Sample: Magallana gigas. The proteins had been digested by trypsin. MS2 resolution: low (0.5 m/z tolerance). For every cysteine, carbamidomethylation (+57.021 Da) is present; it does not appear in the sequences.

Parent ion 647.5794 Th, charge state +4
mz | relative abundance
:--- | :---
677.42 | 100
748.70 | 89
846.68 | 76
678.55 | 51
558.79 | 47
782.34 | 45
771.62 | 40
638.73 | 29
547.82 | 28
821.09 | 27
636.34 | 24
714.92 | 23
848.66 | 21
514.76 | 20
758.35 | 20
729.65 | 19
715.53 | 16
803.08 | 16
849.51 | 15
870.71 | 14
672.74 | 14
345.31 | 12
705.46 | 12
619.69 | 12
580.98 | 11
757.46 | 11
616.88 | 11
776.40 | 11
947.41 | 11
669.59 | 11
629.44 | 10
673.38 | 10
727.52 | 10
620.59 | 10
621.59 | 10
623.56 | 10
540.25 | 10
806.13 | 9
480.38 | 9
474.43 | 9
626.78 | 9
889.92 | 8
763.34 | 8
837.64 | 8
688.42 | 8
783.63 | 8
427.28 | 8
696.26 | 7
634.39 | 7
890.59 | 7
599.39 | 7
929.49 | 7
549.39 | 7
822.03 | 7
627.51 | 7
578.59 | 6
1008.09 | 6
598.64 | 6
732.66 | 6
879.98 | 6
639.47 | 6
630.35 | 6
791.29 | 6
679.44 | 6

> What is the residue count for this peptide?
22 residues long.

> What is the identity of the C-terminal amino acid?
Lysine, written K.

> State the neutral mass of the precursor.
A neutral mass of 2586.288 Da follows from (m/z − 1.00728) × 4.

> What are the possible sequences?
RKDEESLTPVTVWVVCDVETPK
Posterior probability: 99%
Alternatives: nothing close

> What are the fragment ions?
[(345.31, "y(3)"), (688.42, "y(6)"), (947.41, "y(8)"), (616.88, "y(10) 2+"), (480.38, "b(8) 2+"), (771.62, "b(13) 2+"), (821.09, "b(14) 2+"), (547.82, "b(14) 3+"), (870.71, "b(15) 2+"), (1008.09, "b(17) 2+"), (748.70, "b(19) 3+"), (782.34, "b(20) 3+"), (929.49, "y(8)-H2O"), (669.59, "b(12)-H2O 2+"), (474.43, "y(4) or y(8) 2+")]

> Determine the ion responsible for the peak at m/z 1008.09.
For m/z 1008.09, the assignment is b(17) 2+: the first 17 residues (RKDEESLTPVTVWVVCD), charge 2+.

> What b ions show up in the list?
b8, b13, b14, b15, b17, b19 and b20.